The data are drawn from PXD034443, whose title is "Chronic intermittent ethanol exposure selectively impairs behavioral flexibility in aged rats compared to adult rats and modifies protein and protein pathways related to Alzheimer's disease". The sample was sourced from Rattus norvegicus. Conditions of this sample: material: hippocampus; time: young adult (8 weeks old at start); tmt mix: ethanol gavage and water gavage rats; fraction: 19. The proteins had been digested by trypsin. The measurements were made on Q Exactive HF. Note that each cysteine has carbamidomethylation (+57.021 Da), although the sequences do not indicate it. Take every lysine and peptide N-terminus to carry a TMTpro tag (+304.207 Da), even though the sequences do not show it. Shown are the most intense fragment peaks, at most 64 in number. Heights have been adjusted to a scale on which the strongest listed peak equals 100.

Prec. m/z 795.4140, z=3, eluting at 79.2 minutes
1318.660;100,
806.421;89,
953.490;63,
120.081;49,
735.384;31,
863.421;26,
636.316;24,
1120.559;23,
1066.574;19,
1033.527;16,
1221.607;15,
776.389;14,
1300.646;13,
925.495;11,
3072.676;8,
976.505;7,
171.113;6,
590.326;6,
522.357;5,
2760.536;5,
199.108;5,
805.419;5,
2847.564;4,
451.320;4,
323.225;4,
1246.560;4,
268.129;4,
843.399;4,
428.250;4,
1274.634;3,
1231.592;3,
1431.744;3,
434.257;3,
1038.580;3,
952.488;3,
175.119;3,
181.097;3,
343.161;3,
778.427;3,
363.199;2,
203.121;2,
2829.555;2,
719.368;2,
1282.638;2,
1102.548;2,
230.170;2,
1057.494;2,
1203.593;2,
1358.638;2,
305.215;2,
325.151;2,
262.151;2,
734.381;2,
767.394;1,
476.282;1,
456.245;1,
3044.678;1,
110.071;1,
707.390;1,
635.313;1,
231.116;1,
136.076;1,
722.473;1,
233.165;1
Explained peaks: 1318.66 (y13); 806.42 (b5); 953.49 (b6); 120.08 (Imm-F); 735.38 (b4); 863.42 (y8); 636.32 (b3); 1120.56 (y11); 1066.57 (b7); 1033.53 (y10); 1221.61 (y12); 776.39 (y7); 1300.65 (y13-H2O); 925.50 (a6); 976.51 (y9); 171.11 (int VA); 590.33 (y5); 199.11 (int PT); 1431.74 (y14); 434.26 (b1); 1038.58 (a7); 175.12 (y1); 181.10 (int PT-H2O); 343.16 (int PTSG); 778.43 (a5); 363.20 (y3); 719.37 (y6); 1102.55 (y11-H2O); 1203.59 (y12-H2O); 305.22 (tag ion); 262.15 (y2); 476.28 (y4); 456.25 (int PTSGL); 707.39 (a4)
Likeliest peptide: ESDVAFIPTSGLSGENLTSR, probability 99%
PTMs: only the fixed ones; Monoisotopic mass: 2383.2192 Da; Error: +0.4 ppm; Matched intensity: 86%; Bond coverage: 18 of 19; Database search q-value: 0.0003; Observed mass: 2383.220 Da; Residues whose order the peaks leave open: S2-D3